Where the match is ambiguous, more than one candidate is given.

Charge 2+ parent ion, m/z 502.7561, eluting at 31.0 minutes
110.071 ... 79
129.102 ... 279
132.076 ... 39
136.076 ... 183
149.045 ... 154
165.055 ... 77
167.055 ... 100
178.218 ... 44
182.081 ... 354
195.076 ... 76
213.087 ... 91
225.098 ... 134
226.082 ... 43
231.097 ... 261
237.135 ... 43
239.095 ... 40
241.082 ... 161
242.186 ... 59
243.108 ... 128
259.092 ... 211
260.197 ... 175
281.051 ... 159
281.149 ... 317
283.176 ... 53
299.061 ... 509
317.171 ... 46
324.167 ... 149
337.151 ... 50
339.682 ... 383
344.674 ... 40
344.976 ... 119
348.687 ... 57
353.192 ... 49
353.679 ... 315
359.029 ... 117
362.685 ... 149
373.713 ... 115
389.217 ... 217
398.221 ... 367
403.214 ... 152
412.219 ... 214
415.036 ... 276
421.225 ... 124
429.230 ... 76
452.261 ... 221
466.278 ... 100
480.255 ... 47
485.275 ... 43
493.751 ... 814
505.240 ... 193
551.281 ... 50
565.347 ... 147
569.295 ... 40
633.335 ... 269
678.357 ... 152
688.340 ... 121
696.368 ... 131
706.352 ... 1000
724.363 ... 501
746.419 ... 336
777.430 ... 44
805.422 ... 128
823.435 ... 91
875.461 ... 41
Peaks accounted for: 110.071 is imm H; 136.076 is imm Y; 182.081 is y1; 225.098 is int(SH); 231.097 is a2; 237.135 is int(HV); 241.082 is b2-H2O; 242.186 is int(LK); 259.092 is b2; 281.149 is y2; 317.171 is y5^2; 324.167 is int(SHV); 353.192 is int(KSH); 353.679 is b6-H2O^2; 362.685 is b6^2; 373.713 is y6^2; 403.214 is b7-H2O^2; 412.219 is b7^2; 429.230 is y7-H2O^2; 452.261 is int(KSHV); 466.278 is int(LKSH); 493.751 is prec-H2O^2; 505.240 is y4; 569.295 is b5-H2O; 633.335 is y5; 696.368 is a6; 706.352 is b6-H2O; 724.363 is b6; 746.419 is y6; 805.422 is b7-H2O; 823.435 is b7; 875.461 is y7
Match: EELKSHVY (confidence 99%)
PTMs: none
Chemical formula: C45H69N11O15
Theoretical neutral mass: 1003.4975 Da
Error: +0.2 ppm
Share of listed intensity explained: 62%
Bonds covered: 6 of 7
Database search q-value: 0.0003
Protein match: Protein unc-13 homolog B (UNC13B, O14795)
Location: 454-461
Organism: Homo sapiens
Order taken from the database: S5-H6

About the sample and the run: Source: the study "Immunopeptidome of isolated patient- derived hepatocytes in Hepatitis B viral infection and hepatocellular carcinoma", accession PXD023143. The specimen is from Homo sapiens. Sample details: extract: HLA-I bound peptides (immunoprecipitation). No digest: the peptides were measured without adding a protease. Acquisition details: instrument Orbitrap Fusion Lumos, fragmentation HCD.